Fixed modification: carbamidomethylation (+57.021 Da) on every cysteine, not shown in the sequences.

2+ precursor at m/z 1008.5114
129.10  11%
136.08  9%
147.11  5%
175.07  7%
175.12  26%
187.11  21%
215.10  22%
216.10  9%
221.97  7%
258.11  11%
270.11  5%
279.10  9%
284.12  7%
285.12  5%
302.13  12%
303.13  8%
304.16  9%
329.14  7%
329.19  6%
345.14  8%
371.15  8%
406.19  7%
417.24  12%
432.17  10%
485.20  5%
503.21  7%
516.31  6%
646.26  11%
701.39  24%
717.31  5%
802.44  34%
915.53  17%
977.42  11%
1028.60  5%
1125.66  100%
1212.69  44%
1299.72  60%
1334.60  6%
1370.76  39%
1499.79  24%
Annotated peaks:
- y10, 1125.66
- y12, 1299.72
- y11, 1212.69
- y13, 1370.76
- y7, 802.44
- y1, 175.12
- y6, 701.39
- y14, 1499.79
- b2, 215.10
- a2, 187.11
- y8, 915.53
- b3, 302.13
- y3, 417.24
- int(QE), 258.11
- b6, 646.26
- int(SSQE), 432.17
- y2, 304.16
- int(SQ), 216.10
- int(SQE), 345.14
- b4-H2O, 371.15
- int(SSQ), 303.13
- int(QEA), 329.14
- b3-H2O, 284.12
- int(SS), 175.07
- y4, 516.31
- y9, 1028.60
- int(SSQ-H2O), 285.12
- b7, 717.31
Call: DVSSQEASSPLLTGQVLER
Probability: 99%
Modifications: none
Explained intensity: 86%
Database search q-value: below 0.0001
Protein match: Conserved oligomeric Golgi complex subunit 2 (Cog2, Q921L5)
Taxon: Mus musculus

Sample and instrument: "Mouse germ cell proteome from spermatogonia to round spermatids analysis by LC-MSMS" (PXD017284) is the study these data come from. Sample from Mus musculus. Sample details: material: male germ cells; fraction: fraction 1. The sample was digested using trypsin. The measurements used Q Exactive HF as the mass spectrometer and HCD for fragmentation.